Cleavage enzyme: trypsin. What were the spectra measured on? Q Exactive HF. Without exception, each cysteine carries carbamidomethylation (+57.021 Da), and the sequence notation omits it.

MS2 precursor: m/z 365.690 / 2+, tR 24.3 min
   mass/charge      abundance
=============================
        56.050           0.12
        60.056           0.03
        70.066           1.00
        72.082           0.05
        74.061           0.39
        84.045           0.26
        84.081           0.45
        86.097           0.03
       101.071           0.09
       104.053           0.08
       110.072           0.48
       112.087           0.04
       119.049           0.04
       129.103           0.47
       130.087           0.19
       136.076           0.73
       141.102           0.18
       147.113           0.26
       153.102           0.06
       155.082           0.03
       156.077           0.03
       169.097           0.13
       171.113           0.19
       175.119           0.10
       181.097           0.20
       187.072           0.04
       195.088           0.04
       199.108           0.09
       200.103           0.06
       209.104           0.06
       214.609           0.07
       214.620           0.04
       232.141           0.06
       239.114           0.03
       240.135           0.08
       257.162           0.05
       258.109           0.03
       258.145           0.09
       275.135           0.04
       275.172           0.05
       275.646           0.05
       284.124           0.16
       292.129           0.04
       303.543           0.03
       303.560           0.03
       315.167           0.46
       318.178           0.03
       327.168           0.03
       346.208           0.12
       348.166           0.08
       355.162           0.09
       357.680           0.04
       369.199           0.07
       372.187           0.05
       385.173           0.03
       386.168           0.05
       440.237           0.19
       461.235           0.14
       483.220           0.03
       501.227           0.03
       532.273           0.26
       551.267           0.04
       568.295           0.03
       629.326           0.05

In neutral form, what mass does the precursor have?
The m/z less the proton mass (1.00728), all multiplied by 2, is 729.365 Da.

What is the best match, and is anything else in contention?
TPADAQK (prob. 99%)

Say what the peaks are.
immonium P: 70.066
a1: 74.061
immonium Q-17: 84.045
immonium K-17: 84.081
immonium Q: 101.071
y1-18: 129.103
y1-17: 130.087
PA-28 internal: 141.102
y1: 147.113
PA internal: 169.097
a2: 171.113
b2-18: 181.097
AD internal: 187.072
b2: 199.108
AQ internal: 200.103
y2-18: 257.162
ADA internal: 258.109
y2-17: 258.145
y2: 275.172
PAD internal: 284.124
y6^2: 315.167
y3: 346.208
PADA internal: 355.162
b4: 385.173
ADAQ internal: 386.168
y4: 461.235
PADAQ internal: 483.220
y5: 532.273
y6: 629.326

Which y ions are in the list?
y1, y2, y3, y4, y5 and y6.

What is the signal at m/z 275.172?
m/z 275.172 is labelled y2, which refers to the last 2 residues (QK), charge 1+.

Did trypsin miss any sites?
Zero.